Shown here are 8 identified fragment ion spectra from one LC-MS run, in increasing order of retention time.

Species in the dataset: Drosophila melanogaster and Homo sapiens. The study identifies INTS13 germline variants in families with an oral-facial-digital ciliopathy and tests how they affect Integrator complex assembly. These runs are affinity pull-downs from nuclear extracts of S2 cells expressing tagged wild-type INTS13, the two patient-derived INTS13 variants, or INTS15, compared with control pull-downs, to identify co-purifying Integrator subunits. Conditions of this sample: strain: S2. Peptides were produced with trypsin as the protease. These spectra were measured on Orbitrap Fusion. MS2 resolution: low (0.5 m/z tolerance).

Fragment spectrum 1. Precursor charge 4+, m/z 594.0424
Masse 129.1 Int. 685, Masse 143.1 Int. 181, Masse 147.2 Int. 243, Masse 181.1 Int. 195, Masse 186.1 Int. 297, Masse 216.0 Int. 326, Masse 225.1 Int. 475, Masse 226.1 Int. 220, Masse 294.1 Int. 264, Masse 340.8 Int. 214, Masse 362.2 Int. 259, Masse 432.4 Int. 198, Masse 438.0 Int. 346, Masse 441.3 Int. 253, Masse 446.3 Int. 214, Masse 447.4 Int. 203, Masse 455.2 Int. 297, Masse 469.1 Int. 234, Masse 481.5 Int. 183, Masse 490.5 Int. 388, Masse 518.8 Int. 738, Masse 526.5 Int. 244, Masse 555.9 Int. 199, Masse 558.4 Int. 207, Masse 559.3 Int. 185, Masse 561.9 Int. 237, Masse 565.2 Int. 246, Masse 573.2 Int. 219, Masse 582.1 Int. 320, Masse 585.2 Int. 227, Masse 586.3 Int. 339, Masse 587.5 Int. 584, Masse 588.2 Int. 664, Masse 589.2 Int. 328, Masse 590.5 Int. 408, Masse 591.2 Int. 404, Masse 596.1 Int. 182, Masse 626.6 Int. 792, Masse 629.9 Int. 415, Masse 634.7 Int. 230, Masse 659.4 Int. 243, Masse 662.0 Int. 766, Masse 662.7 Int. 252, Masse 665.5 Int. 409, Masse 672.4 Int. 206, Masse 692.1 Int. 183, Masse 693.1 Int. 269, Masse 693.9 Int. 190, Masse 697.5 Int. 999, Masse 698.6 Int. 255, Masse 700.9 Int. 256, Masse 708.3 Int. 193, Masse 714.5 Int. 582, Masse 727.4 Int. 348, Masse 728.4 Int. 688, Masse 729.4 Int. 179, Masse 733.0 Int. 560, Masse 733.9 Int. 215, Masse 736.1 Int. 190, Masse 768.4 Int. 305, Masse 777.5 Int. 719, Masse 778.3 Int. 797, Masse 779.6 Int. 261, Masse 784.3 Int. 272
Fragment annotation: 147.2 y1 +K, 294.1 y2 +M[+15.9949], 672.4 y5 +QHL, 626.6 y11(2+), 662.0 y12(2+) +A, 697.5 y13(2+) +A, 733.0 y14(2+) +A, 768.4 y15(2+) +A, 216.0 b2 +SQ, 340.8 b6(2+), 526.5 b11(2+), 561.9 b12(2+) +A, 129.1 y1-H2O, 455.2 b4-NH3 or b9(2+)
Top hit: SQQQHAASAAAAAATAHQQHLM[+15.9949]K
Estimated confidence: almost certain
Other possibilities: none in contention
Modifications: oxidation on M22
Chemical formula: C97H157N35O33S
Matched intensity: 28%
Precursor neutral mass: 2372.140 Da
Residues whose order the peaks leave open: S1-Q2, Q3-A6, A7-S8, A13-Q18, Q19-L21

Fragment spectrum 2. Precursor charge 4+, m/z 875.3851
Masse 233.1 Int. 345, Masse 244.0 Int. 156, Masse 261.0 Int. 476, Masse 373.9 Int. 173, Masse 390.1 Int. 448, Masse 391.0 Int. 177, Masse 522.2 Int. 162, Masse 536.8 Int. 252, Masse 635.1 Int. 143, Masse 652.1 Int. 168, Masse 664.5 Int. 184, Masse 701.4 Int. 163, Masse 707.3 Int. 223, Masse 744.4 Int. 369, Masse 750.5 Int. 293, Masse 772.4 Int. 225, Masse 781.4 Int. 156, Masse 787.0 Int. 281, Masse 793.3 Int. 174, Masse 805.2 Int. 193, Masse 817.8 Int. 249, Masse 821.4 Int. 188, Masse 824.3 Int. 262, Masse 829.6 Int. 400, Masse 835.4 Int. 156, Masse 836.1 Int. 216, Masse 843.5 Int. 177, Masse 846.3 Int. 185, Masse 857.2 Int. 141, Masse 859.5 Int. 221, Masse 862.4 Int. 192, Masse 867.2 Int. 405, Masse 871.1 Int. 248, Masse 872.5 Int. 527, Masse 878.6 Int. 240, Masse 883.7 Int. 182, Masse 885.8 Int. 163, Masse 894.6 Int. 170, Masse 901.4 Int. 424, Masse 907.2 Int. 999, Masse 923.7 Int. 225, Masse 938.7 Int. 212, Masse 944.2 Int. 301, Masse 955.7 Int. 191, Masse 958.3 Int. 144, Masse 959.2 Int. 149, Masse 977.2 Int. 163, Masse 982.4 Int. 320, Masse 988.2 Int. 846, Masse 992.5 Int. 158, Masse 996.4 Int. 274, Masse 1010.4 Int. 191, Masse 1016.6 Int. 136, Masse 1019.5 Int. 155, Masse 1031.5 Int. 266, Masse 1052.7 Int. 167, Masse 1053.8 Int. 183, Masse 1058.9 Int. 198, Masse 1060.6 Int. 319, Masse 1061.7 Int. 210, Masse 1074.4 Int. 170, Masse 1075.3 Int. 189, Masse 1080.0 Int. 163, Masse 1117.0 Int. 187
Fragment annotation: 522.2 y4, 821.4 y7 +GEI, 958.3 y8 +H, 996.4 y16(2+), 1060.6 y17(2+) +Q, 907.2 y22(3+), 988.2 y24(3+) +DQ, 261.0 b2 +ME, 390.1 b3 +E, 652.1 b5 +M[+15.9949]D, 867.2 b7 +QS, 977.2 b8-H2O, 233.1 a2, 871.1 precursor-H2O(4+)
Top hit: MEEM[+15.9949]DQSQQQQQQQQHQQQQHGEIM[+15.9949]LSR
Estimated confidence: almost certain
Other possibilities: none in contention
Modifications: oxidation on M4 and oxidation on M25
Chemical formula: C137H220N48O54S3
Matched intensity: 32%
Taxon: Drosophila melanogaster
Precursor neutral mass: 3497.511 Da
Residues whose order the peaks leave open: M1-E2, Q13-Q20, G22-I24, M25-R28

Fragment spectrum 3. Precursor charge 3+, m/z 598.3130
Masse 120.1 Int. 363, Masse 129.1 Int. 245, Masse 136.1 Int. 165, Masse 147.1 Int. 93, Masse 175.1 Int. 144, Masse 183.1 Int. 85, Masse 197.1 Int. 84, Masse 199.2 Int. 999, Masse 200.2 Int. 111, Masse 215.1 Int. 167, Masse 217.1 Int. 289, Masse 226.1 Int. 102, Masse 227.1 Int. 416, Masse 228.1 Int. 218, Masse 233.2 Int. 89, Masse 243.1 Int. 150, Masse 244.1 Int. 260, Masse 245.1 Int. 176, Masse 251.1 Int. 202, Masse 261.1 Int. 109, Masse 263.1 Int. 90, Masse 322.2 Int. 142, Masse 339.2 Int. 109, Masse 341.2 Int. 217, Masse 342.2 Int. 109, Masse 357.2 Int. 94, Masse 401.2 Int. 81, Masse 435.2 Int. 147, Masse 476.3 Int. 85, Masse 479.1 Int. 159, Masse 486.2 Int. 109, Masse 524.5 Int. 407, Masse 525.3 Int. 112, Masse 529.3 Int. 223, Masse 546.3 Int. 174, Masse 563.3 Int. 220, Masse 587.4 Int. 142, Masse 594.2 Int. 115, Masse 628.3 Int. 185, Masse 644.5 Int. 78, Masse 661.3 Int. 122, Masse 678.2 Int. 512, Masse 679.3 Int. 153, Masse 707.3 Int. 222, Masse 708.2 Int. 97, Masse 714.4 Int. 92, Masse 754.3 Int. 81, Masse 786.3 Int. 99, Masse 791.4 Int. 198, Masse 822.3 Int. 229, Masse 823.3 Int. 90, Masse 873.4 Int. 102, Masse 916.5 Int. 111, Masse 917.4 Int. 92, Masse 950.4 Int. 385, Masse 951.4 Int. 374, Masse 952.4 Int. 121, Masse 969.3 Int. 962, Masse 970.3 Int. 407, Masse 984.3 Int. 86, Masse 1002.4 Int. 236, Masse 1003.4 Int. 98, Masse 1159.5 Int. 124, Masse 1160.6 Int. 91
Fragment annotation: 175.1 y1 +R, 322.2 y2 +F, 435.2 y3 +L, 563.3 y4 +Q, 678.2 y5 +D, 791.4 y6 +I, 226.1 b2 +KP, 339.2 b3 +L, 486.2 b4 +F, 786.3 b7 +QGD, 873.4 b8 +S, 1002.4 b9 +E, 546.3 y4-NH3, 661.3 y5-NH3, 120.1 F immonium, 679.3 y5 iso1, 1003.4 b9 iso1
Top hit: KPLFQGDSEIDQLFR
Estimated confidence: almost certain
Other possibilities: none in contention
Modifications: none
Chemical formula: C81H125N21O25
Matched intensity: 24%
Taxon: Drosophila melanogaster
Precursor neutral mass: 1791.917 Da
Residues whose order the peaks leave open: K1-P2, Q5-D7

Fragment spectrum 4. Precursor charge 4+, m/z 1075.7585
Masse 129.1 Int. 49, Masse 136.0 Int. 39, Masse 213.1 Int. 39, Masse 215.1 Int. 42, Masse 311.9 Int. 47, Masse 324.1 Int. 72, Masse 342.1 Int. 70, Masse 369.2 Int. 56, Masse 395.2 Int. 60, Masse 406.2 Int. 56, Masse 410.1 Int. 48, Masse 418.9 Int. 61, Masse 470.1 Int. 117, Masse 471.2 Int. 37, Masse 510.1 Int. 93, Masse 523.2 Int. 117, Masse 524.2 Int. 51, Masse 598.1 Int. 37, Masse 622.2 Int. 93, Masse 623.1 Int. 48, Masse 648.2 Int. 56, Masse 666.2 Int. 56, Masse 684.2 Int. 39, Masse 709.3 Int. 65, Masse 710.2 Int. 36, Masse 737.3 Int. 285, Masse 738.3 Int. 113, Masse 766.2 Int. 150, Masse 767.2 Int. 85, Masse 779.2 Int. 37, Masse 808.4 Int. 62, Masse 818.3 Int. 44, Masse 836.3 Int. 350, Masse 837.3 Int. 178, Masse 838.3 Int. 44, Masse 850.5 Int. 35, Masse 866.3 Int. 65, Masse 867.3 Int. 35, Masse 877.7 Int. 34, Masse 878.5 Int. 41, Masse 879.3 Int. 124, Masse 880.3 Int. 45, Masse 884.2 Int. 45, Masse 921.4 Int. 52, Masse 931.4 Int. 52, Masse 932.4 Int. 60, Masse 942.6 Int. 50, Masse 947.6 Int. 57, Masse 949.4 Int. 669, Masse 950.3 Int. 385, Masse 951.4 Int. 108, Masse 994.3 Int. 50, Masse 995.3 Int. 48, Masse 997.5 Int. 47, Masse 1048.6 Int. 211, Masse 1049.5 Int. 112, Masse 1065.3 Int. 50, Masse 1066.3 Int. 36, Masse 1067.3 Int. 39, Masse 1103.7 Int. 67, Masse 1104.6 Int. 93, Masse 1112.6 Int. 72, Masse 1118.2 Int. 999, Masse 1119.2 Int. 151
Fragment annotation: 406.2 y3 +MQK, 709.3 y6 +GMD, 766.2 y7 +G, 879.3 y8 +I, 994.3 y9 +D, 1065.3 y10 +A, 1048.6 y19(2+), 1112.6 y20(2+) +Q, 1118.2 y31(3+), 410.1 b4, 523.2 b5 +L, 622.2 b6 +V, 737.3 b7 +D, 369.2 b7(2+), 836.3 b8 +V, 949.4 b9 +L, 129.1 y1-H2O, 931.4 b9-H2O, 932.4 b9-NH3, 921.4 a9, 136.0 Y immonium, 524.2 b5 iso1, 623.1 b6 iso1, 710.2 y6 iso1, 738.3 b7 iso1, 767.2 y7 iso1, 837.3 b8 iso1, 880.3 y8 iso1, 950.3 b9 iso1, 1066.3 y10 iso1
Top hit: HSNALVDVLPPEADSSISMLQPDEKPDVSYADIGGMDMQK
Estimated confidence: almost certain
Other possibilities: none in contention
Modifications: none
Chemical formula: C183H291N47O66S3
Matched intensity: 69%
Precursor neutral mass: 4299.005 Da
Residues whose order the peaks leave open: H1-A4, P10-L20, P22-Y30, G35-D37, M38-K40

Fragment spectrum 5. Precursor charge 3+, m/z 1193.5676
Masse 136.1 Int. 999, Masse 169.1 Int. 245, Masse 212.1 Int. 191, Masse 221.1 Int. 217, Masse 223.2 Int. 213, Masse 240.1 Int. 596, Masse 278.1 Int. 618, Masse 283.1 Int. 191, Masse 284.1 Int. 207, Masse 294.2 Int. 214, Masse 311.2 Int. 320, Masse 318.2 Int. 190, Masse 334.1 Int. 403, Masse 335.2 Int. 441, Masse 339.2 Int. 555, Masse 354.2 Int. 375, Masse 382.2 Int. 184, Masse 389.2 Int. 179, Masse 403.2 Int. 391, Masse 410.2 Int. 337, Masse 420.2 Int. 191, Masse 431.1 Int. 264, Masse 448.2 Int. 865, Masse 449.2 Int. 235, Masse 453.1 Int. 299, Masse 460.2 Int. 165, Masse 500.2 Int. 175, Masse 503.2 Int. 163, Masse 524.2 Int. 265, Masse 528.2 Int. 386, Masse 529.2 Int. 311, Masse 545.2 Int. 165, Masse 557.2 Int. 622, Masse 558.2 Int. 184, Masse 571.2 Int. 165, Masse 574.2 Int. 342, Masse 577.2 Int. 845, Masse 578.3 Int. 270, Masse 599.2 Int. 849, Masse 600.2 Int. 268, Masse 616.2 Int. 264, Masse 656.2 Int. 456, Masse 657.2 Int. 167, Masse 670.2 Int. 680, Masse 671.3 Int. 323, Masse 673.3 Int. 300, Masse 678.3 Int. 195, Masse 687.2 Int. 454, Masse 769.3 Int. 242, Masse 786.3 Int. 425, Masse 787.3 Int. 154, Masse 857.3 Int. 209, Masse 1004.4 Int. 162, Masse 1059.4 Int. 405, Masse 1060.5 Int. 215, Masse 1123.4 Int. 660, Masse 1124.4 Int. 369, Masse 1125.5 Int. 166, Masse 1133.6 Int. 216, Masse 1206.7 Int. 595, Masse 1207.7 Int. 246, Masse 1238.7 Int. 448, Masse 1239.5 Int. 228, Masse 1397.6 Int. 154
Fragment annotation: 294.2 y2 +FK, 577.2 y4 +PW, 1123.4 y9, 1133.6 y19(2+), 1238.7 y21(2+) +PI, 1397.6 y24(2+) +AFV, 334.1 b3 +IGY, 448.2 b4 +N, 545.2 b5 +P, 616.2 b6 +A, 687.2 b7 +A, 786.3 b8 +V, 857.3 b9 +A, 1004.4 b10 +F, 431.1 b4-NH3, 528.2 b5-NH3, 599.2 b6-NH3, 670.2 b7-NH3, 769.3 b8-NH3, 136.1 Y immonium, 449.2 b4 iso1, 578.3 y4 iso1, 600.2 b6-NH3 iso1, 671.3 b7-NH3 iso1, 787.3 b8 iso1, 1124.4 y9 iso1
Top hit: IGYNPAAVAFVPISGWHGDNM[+15.9949]LEPSTNM[+15.9949]PWFK
Estimated confidence: highly likely
Other possibilities: none in contention
Modifications: oxidation on M21 and oxidation on M28
Chemical formula: C165H236N40O46S2
Matched intensity: 48%
Taxon: Drosophila melanogaster
Precursor neutral mass: 3577.681 Da
Residues whose order the peaks leave open: I1-Y3, P12-I13, S14-E23, P24-M28, P29-W30, F31-K32

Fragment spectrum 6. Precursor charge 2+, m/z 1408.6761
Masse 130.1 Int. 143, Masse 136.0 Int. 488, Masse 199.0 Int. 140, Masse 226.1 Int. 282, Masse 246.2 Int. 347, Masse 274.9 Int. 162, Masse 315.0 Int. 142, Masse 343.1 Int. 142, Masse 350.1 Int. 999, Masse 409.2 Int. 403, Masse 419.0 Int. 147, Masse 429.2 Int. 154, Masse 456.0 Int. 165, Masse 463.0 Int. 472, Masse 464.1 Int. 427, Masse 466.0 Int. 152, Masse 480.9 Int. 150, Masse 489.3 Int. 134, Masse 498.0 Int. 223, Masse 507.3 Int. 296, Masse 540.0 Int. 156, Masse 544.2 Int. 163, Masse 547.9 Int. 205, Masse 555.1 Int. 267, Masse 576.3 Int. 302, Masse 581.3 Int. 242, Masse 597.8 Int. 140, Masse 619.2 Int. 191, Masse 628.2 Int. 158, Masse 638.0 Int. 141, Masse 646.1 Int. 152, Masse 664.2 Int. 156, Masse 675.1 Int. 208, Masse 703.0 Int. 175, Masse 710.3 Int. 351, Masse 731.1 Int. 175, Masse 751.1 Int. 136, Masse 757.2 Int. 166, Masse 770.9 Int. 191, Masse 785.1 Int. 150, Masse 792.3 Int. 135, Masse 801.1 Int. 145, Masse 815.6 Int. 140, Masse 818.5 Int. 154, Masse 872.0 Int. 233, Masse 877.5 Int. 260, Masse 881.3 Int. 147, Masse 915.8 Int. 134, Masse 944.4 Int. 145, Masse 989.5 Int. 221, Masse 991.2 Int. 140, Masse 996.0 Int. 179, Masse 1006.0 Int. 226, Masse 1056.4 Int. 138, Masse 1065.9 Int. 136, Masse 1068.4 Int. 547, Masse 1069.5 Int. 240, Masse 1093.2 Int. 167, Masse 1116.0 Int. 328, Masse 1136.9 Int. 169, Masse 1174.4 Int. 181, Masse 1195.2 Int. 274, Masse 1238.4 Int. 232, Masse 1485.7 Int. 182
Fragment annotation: 246.2 y2 +VK, 409.2 y3 +Y, 581.3 y5 +TA, 710.3 y6 +E, 1068.4 y9 +DEN, 1238.4 y11 +GI, 350.1 b3 +DAY, 463.0 b4 +L, 576.3 b5 +L, 818.5 b7 +QN, 136.0 Y immonium, 1069.5 y9 iso1
Top hit: DAYLLQNC[+57.0215]FSPGVIGIDENETAYVK
Estimated confidence: highly likely
Other possibilities: none in contention
Modifications: carbamidomethylation on C8
Chemical formula: C125H190N30O42S
Matched intensity: 34%
Taxon: Drosophila melanogaster
Precursor neutral mass: 2815.338 Da
Residues whose order the peaks leave open: D1-Y3, Q6-N7, C8-I14, G15-I16, D17-N19, T21-A22, V24-K25

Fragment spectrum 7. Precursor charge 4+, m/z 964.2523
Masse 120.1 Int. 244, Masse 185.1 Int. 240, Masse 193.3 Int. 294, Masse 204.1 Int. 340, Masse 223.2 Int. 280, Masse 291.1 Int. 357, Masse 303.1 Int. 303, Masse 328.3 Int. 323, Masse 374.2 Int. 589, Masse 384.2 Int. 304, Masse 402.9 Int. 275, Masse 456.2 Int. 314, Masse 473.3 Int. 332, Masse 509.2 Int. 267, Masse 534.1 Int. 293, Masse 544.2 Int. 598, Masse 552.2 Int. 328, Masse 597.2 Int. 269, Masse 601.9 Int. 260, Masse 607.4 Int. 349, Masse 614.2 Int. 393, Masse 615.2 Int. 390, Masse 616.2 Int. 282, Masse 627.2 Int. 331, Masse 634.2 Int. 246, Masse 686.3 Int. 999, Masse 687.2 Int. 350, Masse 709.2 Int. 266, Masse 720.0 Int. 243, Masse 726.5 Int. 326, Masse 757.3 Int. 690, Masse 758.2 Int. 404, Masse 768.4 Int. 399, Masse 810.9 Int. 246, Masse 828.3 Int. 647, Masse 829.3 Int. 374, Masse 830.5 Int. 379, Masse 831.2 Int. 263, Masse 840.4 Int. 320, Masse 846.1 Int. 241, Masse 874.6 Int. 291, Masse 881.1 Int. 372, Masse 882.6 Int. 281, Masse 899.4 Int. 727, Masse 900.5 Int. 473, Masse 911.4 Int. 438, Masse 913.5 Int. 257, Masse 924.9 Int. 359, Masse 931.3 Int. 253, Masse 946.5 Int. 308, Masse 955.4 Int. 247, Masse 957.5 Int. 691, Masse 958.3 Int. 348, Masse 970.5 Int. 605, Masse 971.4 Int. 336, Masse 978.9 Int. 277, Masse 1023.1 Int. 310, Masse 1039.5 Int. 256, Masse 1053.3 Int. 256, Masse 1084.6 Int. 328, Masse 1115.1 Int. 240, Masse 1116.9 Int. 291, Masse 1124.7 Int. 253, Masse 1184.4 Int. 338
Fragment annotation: 204.1 y2 +GK, 303.1 y3 +V, 374.2 y4 +A, 473.3 y5 +V, 544.2 y6 +A, 615.2 y7 +A, 686.3 y8 +A, 757.3 y9 +A, 828.3 y10 +A, 899.4 y11 +A, 970.5 y12 +A, 957.5 b17(2+), 1023.1 b18(2+) +M, 1115.1 b20(2+) +PS, 597.2 y7-H2O, 120.1 F immonium, 687.2 y8 iso1, 758.2 y9 iso1, 829.3 y10 iso1, 900.5 y11 iso1, 971.4 y12 iso1
Top hit: SYTSMPVVHPININVNFMPSSPSASLLAAAAAAAVAVGK
Estimated confidence: highly likely
Other possibilities: none in contention
Modifications: none
Chemical formula: C172H277N45O51S2
Matched intensity: 43%
Precursor neutral mass: 3852.980 Da
Residues whose order the peaks leave open: S1-F17, P19-S20, S21-L27, G38-K39

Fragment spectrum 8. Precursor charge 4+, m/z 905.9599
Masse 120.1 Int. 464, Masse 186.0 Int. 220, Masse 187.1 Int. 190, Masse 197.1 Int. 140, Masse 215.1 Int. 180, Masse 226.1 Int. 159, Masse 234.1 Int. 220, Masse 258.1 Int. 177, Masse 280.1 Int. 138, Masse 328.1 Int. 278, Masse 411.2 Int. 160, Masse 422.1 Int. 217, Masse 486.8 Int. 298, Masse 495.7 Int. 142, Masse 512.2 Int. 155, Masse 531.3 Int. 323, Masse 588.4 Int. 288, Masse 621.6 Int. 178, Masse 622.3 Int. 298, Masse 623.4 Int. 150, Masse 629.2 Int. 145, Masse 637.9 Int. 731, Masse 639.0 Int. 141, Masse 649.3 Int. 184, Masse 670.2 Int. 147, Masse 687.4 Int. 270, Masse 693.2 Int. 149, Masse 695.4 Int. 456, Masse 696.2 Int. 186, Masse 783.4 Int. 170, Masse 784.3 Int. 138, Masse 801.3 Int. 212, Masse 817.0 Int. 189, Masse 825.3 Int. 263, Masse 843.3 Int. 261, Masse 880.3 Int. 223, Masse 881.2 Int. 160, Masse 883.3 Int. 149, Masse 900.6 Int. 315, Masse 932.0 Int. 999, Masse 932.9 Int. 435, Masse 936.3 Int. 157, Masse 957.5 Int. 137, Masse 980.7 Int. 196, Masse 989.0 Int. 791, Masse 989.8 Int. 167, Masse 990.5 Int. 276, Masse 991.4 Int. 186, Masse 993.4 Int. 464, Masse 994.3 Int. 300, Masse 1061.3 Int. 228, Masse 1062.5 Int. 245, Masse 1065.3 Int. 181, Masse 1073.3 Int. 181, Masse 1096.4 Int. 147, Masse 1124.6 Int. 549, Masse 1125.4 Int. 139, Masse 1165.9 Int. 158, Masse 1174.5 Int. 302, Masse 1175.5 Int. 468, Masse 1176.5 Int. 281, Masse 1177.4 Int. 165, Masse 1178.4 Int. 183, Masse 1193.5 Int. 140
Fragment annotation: 234.1 y2 +SK, 512.2 y4 +YD, 649.3 y5 +H, 880.3 y7 +AC[+57.0215], 993.4 y8 +L, 883.3 y15(2+), 932.0 y16(2+) +P, 989.0 y17(2+) +N, 1124.6 y20(2+) +GTI, 197.1 b2 +VP, 629.2 b6, 843.3 b8 +LT, 990.5 b9 +F, 1061.3 b10 +A, 531.3 b10(2+), 1175.5 b11 +N, 637.9 b12(2+) +V, 825.3 b8-H2O, 1174.5 y21(2+) or y32(3+), 120.1 F immonium, 881.2 y7 iso1, 991.4 b9 iso1, 994.3 y8 iso1, 1176.5 b11 iso1
Top hit: VPVFGELTFANVVGTINPQAQNFLALAC[+57.0215]HYDSK
Estimated confidence: almost certain
Other possibilities: none in contention
Modifications: carbamidomethylation on C28
Chemical formula: C165H250N42O48S
Matched intensity: 51%
Taxon: Drosophila melanogaster
Precursor neutral mass: 3619.810 Da
Residues whose order the peaks leave open: V1-P2, V3-E6, L7-T8, G14-I16, Q19-A25, A27-C28, Y30-D31, S32-K33